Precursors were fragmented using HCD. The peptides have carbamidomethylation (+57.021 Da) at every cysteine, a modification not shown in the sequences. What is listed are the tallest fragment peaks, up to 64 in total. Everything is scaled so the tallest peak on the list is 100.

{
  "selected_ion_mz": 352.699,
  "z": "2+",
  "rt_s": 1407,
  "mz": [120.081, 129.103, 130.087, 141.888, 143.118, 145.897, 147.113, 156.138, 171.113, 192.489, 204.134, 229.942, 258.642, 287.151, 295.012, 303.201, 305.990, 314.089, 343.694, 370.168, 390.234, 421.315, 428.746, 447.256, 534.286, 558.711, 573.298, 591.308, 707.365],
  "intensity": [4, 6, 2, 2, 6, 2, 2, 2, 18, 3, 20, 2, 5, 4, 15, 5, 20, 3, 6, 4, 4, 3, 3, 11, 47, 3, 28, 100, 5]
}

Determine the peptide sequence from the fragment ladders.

The precursor at m/z 352.699, charge 2+, has a neutral mass of 703.383 Da.

y series, C-terminal end first, starting from the mass of water plus a proton (19.018):
y1 147.113: +128.095 = K
y2 204.134: +57.021 = G
y3 303.201: +99.067 = V
y4 390.234: +87.033 = S
y5 447.256: +57.022 = G
y6 534.286: +87.030 = S
y7 591.308: +57.022 = G
Final y -> MH+: 113.08 = L/I

For the matched peptide, LGSGSVGK, the calculated mass is 703.386 Da. These steps cannot tell L from I.

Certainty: 99%
Fragment ions:
y_1-H2O+	129.10
y_1-NH3+	130.09
a_2+	143.12
y_1+	147.11
b_2+	171.11
y_2+	204.13
y_6-H2O++	258.64
y_7-H2O++	287.15
y_3+	303.20
precursor-H2O++	343.69
y_4+	390.23
y_5+	447.26
y_6+	534.29
y_7-H2O+	573.30
y_7+	591.31